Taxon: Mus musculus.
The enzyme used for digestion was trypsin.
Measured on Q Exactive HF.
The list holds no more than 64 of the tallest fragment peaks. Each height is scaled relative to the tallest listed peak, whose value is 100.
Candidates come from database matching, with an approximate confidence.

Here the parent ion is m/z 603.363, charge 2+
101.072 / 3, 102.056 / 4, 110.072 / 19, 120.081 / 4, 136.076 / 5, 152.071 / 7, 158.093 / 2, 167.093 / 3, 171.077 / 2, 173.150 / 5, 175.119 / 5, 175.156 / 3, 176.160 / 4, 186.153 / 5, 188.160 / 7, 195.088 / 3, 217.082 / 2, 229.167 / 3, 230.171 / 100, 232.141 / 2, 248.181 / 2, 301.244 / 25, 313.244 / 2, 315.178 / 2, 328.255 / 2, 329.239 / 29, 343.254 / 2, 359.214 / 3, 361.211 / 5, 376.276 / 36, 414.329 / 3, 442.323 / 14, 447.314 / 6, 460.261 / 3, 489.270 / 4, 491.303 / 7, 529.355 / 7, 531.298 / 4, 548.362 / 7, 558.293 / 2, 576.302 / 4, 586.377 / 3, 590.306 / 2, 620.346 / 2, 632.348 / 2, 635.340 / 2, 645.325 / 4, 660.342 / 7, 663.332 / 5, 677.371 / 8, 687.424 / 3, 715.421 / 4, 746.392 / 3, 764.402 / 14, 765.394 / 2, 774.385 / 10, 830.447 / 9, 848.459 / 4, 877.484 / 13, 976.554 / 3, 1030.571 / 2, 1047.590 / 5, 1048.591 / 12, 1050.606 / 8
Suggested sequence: [TMT6plex]-VLSGEDK[TMT6plex], probability 99%
Mods: a TMT 6/10/11-plex tag on the N-terminus and a TMT 6/10/11-plex tag on K7
Chemical formula: C47[13C]8H94N10[15N]2O17
Monoisotopic mass: 1204.7069 Da
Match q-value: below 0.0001
Neutral mass: 1204.711 Da
Peak identities: 102.056: imm. E, 230.171: whole tag, 301.244: a1+, 329.239: b1+, 376.276: y1+, 414.329: a2+, 442.323: b2+, 491.303: y2+, 529.355: b3+, 586.377: b4+, 620.346: y3+, 660.342: y4-NH3+, 677.371: y4+, 687.424: a5+, 715.421: b5+, 746.392: y5-H2O+, 764.402: y5+, 830.447: b6+, 877.484: y6+